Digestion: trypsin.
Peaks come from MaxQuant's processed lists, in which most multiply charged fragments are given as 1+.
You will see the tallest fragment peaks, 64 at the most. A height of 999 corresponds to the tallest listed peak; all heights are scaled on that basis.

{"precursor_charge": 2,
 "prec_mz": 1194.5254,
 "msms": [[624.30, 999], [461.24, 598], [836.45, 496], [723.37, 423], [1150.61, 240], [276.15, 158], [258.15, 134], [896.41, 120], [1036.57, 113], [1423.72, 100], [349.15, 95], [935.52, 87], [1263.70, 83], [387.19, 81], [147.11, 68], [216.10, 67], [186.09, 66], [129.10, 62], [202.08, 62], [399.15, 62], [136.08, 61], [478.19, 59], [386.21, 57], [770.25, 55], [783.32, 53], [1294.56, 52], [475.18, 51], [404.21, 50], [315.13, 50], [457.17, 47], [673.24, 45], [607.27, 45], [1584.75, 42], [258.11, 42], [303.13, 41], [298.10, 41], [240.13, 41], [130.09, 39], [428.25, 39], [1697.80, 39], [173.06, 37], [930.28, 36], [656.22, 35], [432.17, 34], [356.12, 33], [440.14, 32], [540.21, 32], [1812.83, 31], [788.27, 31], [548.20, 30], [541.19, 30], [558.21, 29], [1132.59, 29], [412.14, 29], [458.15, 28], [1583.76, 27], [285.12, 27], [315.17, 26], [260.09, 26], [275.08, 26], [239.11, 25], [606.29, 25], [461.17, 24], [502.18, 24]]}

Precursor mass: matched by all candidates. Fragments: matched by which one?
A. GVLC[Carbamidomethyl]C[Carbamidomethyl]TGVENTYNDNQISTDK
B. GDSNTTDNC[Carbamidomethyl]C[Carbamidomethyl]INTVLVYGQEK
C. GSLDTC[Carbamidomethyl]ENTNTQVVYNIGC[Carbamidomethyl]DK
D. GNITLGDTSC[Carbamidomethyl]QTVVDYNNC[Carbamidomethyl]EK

Choice B, GDSNTTDNC[Carbamidomethyl]C[Carbamidomethyl]INTVLVYGQEK.

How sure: confident
Explained peaks: 624.30 -> y5; 461.24 -> y4; 836.45 -> y7; 723.37 -> y6; 1150.61 -> y10; 276.15 -> y2; 258.15 -> y2-H2O; 1036.57 -> y9; 1423.72 -> y12; 349.15 -> int(YGQ); 935.52 -> y8; 1263.70 -> y11; 387.19 -> y3-NH3; 147.11 -> y1; 216.10 -> int(NT); 186.09 -> int(GQ); 129.10 -> y1-H2O; 202.08 -> int(SN); 136.08 -> immonium Y; 478.19 -> int(YGQE); 386.21 -> y3-H2O; 475.18 -> b5; 404.21 -> y3; 315.13 -> int(GQE); 457.17 -> b5-H2O; 673.24 -> b7-H2O; 607.27 -> y5-NH3; 258.11 -> int(QE); 303.13 -> int(SNT); 130.09 -> y1-NH3; 428.25 -> int(INTV); 1697.80 -> y14; 173.06 -> b2; 432.17 -> int(NTTD); 356.12 -> b4-H2O; 1812.83 -> y15; 788.27 -> b8-NH3; 548.20 -> int(NC[Carbamidomethyl]C[Carbamidomethyl]I); 558.21 -> b6-H2O; 1132.59 -> y10-H2O; 458.15 -> b5-NH3; 1583.76 -> y13; 285.12 -> int(SNT-H2O); 315.17 -> int(NTV); 260.09 -> b3; 275.08 -> int(NC[Carbamidomethyl]); 606.29 -> y5-H2O